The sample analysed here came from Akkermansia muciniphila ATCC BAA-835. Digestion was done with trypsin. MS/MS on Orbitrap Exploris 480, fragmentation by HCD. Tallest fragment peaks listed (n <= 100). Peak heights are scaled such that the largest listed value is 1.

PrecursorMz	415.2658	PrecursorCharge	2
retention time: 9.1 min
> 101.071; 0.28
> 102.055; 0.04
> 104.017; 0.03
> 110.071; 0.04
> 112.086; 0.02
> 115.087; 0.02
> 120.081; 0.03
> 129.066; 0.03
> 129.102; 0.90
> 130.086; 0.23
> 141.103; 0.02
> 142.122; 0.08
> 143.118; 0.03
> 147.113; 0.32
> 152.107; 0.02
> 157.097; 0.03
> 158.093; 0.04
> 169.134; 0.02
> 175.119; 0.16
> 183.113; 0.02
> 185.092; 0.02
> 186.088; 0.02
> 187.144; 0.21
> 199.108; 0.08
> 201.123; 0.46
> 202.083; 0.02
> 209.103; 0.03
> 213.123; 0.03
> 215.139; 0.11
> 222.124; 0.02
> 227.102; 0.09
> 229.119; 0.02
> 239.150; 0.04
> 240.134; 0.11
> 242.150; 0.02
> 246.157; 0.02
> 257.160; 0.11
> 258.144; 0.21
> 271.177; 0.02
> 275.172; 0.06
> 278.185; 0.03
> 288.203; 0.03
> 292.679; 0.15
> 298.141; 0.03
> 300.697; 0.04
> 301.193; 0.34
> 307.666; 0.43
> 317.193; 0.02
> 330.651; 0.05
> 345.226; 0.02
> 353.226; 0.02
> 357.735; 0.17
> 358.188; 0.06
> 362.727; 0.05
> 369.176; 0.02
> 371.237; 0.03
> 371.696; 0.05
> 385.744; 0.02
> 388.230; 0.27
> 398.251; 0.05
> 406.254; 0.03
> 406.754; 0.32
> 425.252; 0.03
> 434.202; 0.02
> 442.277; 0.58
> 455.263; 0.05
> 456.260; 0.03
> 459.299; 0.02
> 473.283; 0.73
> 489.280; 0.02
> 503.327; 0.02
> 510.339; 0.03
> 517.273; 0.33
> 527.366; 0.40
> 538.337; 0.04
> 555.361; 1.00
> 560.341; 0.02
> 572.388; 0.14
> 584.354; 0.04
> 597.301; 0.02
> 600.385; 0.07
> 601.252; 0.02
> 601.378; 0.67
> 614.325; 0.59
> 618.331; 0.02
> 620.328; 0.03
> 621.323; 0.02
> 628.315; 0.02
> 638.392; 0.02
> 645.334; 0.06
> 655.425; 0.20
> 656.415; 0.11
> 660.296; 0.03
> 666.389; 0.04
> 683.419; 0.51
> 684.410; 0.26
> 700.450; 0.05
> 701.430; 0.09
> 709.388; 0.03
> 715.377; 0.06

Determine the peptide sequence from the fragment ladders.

The precursor's neutral mass is 828.517 Da, given m/z 415.2658 and charge 2+.

y ions: C-terminus first, starting mass water plus a proton (19.018):
y1 147.113: +128.095 = K
y2 275.172: +128.059 = Q
y(n) 560.341: +285.169 = an open gap
Subtracting the last y ion from MH+: 269.18 = maybe L/I + R; order not shown

b ladder, read from the N-terminal end, beginning with a proton (1.007):
b(n) 371.237: +370.230 = an open gap
b(n) 442.277: +71.040 = A
b(n) 555.361: +113.084 = L/I
b(n) 683.419: +128.058 = Q
Remaining mass between the last b ion and MH+ - H2O: 128.09 = K

Across the two ladders, b 371.237 to the complement of y 560.341: 101.05 = T

Partial sequence: [gap 269.18]TALQK. I and L are not distinguished.

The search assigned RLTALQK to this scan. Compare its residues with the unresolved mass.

RL weighs 269.185, for the gap of 269.18.
Whole peptide: calculated 828.518 Da, measured 828.517.

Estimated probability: 0.99
Ion assignments:
  555.361 b5
  129.102 y1-H2O
  442.277 b4
  683.419 b6
  527.366 a5
  406.754 prec-NH3(2+)
  147.113 y1
  101.071 imm Q
  130.086 y1-NH3
  258.144 y2-NH3
  655.425 a6
  257.160 y2-H2O
  275.172 y2
  538.337 b5-NH3
  666.389 b6-NH3
  425.252 b4-NH3
  371.237 b3
  278.185 b5(2+)
  560.341 y5
  112.086 imm R-NH3
  353.226 b3-H2O